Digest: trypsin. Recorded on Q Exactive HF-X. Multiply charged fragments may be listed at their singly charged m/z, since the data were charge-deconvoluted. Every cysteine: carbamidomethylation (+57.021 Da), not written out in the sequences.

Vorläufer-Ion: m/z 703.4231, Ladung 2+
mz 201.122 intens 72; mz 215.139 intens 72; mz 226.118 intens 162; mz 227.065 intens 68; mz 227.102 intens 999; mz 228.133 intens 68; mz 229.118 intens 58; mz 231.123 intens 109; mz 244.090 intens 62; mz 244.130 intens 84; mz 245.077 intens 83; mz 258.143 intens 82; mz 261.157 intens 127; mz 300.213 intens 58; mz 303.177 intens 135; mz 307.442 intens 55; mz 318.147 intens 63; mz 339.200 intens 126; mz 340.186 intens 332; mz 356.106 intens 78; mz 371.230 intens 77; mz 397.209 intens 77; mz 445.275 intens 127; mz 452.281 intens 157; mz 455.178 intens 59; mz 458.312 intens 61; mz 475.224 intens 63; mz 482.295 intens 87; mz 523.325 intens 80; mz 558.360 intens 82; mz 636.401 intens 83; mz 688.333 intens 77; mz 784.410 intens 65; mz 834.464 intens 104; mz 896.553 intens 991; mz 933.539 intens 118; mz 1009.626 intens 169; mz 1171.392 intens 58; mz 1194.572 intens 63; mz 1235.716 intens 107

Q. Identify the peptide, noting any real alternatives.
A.
1. GLPELPQIIALNK - very strong

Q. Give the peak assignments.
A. 244.130 (y2-NH3), 261.157 (y2), 339.200 (int LPQ), 340.186 (int LPE), 397.209 (b4), 445.275 (y4), 523.325 (int PQIIA), 558.360 (y5), 636.401 (int PQIIAL), 896.553 (y8), 1009.626 (y9), 1235.716 (y11)

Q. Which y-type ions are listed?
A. y2, y4, y5, y8, y9 and y11.

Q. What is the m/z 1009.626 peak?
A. The peak at m/z 1009.626 belongs to y9, i.e. the last 9 residues (LPQIIALNK), charge 1+.

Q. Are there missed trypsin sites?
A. The peptide contains none.

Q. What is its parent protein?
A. GTPase Obg (obg, B1XN32, Picosynechococcus sp.), residues 269 to 281.